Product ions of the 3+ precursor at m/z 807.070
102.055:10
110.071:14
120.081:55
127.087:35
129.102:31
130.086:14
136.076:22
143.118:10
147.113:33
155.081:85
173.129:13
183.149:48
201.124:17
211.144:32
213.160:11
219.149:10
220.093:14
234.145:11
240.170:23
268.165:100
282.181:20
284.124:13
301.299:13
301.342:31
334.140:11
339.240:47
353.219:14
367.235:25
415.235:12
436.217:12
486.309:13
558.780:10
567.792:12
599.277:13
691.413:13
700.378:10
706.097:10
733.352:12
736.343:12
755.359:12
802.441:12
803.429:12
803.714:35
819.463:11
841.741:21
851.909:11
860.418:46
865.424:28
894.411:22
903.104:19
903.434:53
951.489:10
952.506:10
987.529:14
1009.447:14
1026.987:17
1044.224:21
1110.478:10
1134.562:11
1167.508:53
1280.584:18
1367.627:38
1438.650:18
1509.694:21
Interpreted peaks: 268.165 is b3, 155.081 is b2, 120.081 is imm. F, 1167.508 is y10, 183.149 is internal PL-CO, 339.240 is a4, 860.418 is y16²⁺, 1367.627 is y12, 127.087 is a2, 147.113 is y1, 211.144 is internal PL, 129.102 is y1-H2O, 367.235 is b4, 240.170 is a3, 136.076 is imm. Y, 894.411 is y7, 1509.694 is y14, 282.181 is internal PIA, 1280.584 is y11, 1438.650 is y13, 201.124 is internal SL, 1026.987 is y19²⁺, 110.071 is imm. H, 130.086 is y1-NH3, 353.219 is internal PIAA, 1009.447 is y8, 173.129 is internal SL-CO, 284.124 is internal GEP, 599.277 is y4, 755.359 is y14²⁺, 736.343 is y5, 436.217 is y3, 851.909 is y16-NH3²⁺, 334.140 is internal FGE, 213.160 is internal LV, 234.145 is y2, 1110.478 is y9, 102.055 is imm. E
Match: GPLVFGEPIAASLGTDGTHYW(ox)SK
Reliability: fairly confident
PTMs: oxidation on W21
Theoretical neutral mass: 2418.1856 Da
Cleavages seen: 17 of 22
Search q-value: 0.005
Species: Mus musculus
Order not fixed by the main ion series: G1-P2, F5-E7, P8-I9, G17-T18

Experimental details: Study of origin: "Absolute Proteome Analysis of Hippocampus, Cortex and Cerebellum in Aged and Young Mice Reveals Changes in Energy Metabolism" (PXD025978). Species: Mus musculus. The proteins had been digested by trypsin. Tandem mass spectra were obtained on Q Exactive HF by means of HCD fragmentation.